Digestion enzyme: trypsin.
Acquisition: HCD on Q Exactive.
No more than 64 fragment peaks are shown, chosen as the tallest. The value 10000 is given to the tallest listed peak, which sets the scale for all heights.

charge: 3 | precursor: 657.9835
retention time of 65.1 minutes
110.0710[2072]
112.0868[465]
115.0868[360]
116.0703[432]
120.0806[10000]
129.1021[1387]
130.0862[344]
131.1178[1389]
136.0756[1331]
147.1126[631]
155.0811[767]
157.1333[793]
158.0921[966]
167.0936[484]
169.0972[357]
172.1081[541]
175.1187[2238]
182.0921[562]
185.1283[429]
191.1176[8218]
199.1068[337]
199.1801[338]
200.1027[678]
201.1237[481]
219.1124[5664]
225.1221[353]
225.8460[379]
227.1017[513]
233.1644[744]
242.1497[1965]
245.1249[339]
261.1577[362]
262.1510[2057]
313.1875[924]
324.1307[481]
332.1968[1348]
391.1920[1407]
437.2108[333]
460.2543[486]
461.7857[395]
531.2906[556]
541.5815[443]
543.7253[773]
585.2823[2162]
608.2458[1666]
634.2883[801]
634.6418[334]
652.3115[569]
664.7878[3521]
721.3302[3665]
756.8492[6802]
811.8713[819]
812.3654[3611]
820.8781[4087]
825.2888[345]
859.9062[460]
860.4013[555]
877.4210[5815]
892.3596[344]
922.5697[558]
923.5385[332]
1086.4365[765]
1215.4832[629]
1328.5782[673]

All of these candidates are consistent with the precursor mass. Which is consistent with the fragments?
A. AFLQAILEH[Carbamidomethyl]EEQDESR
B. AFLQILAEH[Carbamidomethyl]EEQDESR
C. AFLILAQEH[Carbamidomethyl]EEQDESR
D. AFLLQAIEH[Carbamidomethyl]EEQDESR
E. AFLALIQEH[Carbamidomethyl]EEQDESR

The answer is A, AFLQAILEH[Carbamidomethyl]EEQDESR. Ion types: b and y; matched: 18 for A, 15 for B, 13 for C, 15 for D and 13 for E.

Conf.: very likely, 85%
Labelled peaks:
175.12 → y1
262.15 → y2
391.19 → y3
892.36 → y7
1086.44 → y8
543.73 → y8++
1215.48 → y9
608.25 → y9++
1328.58 → y10
664.79 → y10++
721.33 → y11++
756.85 → y12++
820.88 → y13++
877.42 → y14++
585.28 → y14+++
219.11 → b2
332.20 → b3
460.25 → b4
531.29 → b5
158.09 → y1-NH3
245.12 → y2-NH3
811.87 → y13-H2O++
812.37 → y13-NH3++
191.12 → a2
652.31 → parent-NH3+++
157.13 → int AI-CO
172.11 → int QA-CO
185.13 → int AI
200.10 → int QA
233.16 → int FL-CO
242.15 → int LQ
261.16 → int FL
313.19 → int LQA
324.13 → int EH[Carbamidomethyl]
437.21 → int LEH[Carbamidomethyl]
110.07 → imm. H
112.09 → imm. R-NH3
120.08 → imm. F